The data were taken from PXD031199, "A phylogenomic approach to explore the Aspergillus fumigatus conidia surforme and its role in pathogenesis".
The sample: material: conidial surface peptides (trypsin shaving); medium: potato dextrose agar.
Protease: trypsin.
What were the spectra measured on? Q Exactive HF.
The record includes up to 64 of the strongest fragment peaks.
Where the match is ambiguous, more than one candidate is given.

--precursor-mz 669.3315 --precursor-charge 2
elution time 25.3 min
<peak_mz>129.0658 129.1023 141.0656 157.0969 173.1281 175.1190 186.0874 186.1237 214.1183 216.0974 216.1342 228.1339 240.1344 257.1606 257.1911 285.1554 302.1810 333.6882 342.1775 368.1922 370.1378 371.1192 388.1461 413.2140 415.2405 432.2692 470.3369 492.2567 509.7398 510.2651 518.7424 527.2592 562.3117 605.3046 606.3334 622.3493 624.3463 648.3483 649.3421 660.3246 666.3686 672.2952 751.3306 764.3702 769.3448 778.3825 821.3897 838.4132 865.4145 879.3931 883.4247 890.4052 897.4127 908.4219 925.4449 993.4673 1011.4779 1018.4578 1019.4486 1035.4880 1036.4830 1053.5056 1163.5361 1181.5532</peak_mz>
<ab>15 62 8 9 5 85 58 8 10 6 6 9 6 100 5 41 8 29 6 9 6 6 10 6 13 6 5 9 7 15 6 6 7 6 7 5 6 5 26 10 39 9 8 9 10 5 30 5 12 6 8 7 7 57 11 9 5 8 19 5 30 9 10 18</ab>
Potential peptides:
1. AGGVQSGDSFTRR | firm
Calculated monoisotopic mass: 1336.6484 Da | Precursor mass error: +0.1 ppm | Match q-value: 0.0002 | Observed mass: 1336.648 Da | Residues the ladder does not order: A1-G2, G7-D8, S9-F10, T11-R12
Peak identities:
ion	m/z
a4	257.16
y1	175.12
int GV-CO	129.10
b3	186.09
y8-NH3	908.42
b4	285.16
y5	666.37
y7-NH3	821.39
y9-NH3	1036.48
y5-NH3	649.34
b2	129.07
y3-NH3	415.24
y8	925.44
b12	1163.54
precursor-H2O(2+)	660.32
int QSGD	388.15
int GGV	214.12
int VQ	228.13
int GV	157.10
y6-NH3	764.37
b8	672.30
int SFTR	492.26
y9	1053.51
y4-NH3	562.31
y11(2+)	605.30
b5	413.21
y9-NH3(2+)	518.74
int QS	216.10
y9(2+)	527.26
y3	432.27
int GGVQ	342.18
y7	838.41
y9-H2O	1035.49